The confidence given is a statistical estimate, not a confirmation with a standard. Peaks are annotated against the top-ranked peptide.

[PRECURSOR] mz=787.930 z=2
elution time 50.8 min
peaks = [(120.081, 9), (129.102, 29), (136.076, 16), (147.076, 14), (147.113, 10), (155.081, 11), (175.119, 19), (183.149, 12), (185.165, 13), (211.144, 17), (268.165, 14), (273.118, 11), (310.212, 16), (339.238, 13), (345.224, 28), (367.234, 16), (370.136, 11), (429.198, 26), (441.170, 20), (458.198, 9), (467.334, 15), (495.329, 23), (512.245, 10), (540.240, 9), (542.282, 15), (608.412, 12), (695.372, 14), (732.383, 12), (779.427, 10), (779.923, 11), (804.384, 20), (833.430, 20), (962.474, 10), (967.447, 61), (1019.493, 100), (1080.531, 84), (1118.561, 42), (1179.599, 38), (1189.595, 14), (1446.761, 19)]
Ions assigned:
136.076: immonium Y
155.081: internal GP
175.119: y1
183.149: internal PL-CO
211.144: internal PL
268.165: internal GPL
310.212: internal PLV
345.224: y3
367.234: internal GPLV
467.334: a5
495.329: b5
608.412: b6
695.372: y12²⁺
804.384: y7
967.447: y8
1080.531: y9
1179.599: y10
1446.761: y13
Best match: KGPLVIYNTEDVAR
Certainty: secure
Modified residues: none
Elemental formula: C70H115N19O22
Theoretical neutral mass: 1573.8464 Da
Bonds covered: 8 of 13
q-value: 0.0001
Taxon: Giardia intestinalis
Order taken from the database: P3-L4, N8-D11, V12-A13

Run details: The biological material was derived from Giardia lamblia ATCC 50803. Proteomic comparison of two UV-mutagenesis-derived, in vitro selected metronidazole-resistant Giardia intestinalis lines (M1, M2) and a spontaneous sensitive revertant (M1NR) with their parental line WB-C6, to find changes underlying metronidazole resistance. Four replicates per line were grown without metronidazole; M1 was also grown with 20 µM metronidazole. Sample details: material: trophozoite cells; medium: TYI-S-33; strain: WB-C6; genotype: parental, metronidazole sensitive. Digest: trypsin. Instrument: Q Exactive Plus, HCD.